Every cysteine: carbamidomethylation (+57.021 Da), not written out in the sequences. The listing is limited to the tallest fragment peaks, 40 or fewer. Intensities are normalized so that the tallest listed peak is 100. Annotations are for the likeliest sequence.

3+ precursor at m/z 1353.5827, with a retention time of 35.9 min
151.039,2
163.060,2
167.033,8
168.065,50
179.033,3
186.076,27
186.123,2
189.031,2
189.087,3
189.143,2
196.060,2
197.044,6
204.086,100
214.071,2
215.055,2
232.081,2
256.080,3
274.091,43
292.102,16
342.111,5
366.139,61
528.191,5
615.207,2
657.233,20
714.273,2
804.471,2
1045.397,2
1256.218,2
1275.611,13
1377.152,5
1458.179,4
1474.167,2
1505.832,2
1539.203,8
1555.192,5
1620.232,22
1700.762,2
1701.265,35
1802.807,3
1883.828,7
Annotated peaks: y2+ 342.111, y5+ 615.207, y6+ 714.273, y9+ 1045.397, b8+ 804.471, oxonium HexNAc-2H2O 168.065, oxonium HexNAc-H2O 186.076, oxonium HexNAc 204.086, oxonium NeuAc-H2O 274.091, oxonium NeuAc 292.102, oxonium HexHexNAc 366.139, oxonium Hex2HexNAc 528.191, oxonium HexHexNAcNeuAc 657.233, Y1++ 1275.611, Y2++ 1377.152, Y3++ 1458.179, Y4++ 1539.203, Y5++ 1620.232, int. GK 186.123
Possible sequences:
- LAGKPTHVN[Glycan:HexNAc3Hex5NeuAc1]VSVVMAEVDGTCY picked at isotope +1 0.90
Elemental formula: C166H269N31O81S2
Calculated mass: 4056.7325 Da
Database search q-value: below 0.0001
Observed mass: 4057.726 Da (M+1 peak)

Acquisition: Digestion was done with trypsin. Ions fragmented via HCD.